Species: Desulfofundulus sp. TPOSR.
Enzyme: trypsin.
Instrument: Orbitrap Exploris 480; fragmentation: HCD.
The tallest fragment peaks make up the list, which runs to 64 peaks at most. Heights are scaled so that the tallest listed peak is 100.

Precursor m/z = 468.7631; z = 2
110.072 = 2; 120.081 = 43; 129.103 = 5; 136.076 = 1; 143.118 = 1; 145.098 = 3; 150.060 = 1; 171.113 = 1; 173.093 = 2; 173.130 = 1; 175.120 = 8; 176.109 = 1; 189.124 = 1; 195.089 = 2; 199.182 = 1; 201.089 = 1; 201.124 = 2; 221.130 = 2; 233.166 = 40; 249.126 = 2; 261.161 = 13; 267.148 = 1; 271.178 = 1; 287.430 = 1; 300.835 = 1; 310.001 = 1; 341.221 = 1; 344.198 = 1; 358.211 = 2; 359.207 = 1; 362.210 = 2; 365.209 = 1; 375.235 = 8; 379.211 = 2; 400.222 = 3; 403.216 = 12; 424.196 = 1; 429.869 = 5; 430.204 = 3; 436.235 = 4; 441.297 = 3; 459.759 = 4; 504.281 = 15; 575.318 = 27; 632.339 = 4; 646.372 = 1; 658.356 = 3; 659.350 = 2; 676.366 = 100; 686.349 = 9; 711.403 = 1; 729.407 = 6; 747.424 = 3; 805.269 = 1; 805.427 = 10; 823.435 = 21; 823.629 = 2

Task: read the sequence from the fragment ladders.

Precursor m/z = 468.7631, charge = 2+, neutral mass = 935.512 Da.

y series, C-terminal end first, starting from the mass of water plus a proton (19.018):
y1 175.120: +156.102 = R
y3 375.235: +200.115 = a gap consistent with L/I + S, or T + V
y4 504.281: +129.046 = E
y5 575.318: +71.037 = A
y6 676.366: +101.048 = T
y7 823.435: +147.069 = F
What remains between the final y ion and the whole peptide (MH+)? 113.08 = L/I

For the b series, read from the N-terminus and start from a proton (1.007):
b2 261.161: +260.154 = a gap consistent with F + L/I
b3 362.210: +101.049 = T

What the steps support is LFTAE[gap 200.115]R; they leave the rest open. L = Leu or Ile.

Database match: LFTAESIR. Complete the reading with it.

The gap of 200.115 is SI, calculated 200.116.
Total: 935.508 Da calculated, 935.512 Da from the precursor.

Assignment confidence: secure, 99%
Ions assigned: immonium F (120.081); int(TA-CO) (145.098); int(TA) (173.093); int(SI-CO) (173.130); y1 (175.120); int(AE) (201.089); int(SI) (201.124); int(FT-CO) (221.130); a2 (233.166); int(FT) (249.126); b2 (261.161); y2-NH3 (271.178); b3-H2O (344.198); y3-NH3 (358.211); b3 (362.210); y3 (375.235); y7-H2O 2+ (403.216); prec-H2O 2+ (459.759); y4 (504.281); y5 (575.318); y6-H2O (658.356); y6 (676.366); y7-H2O (805.427); y7 (823.435)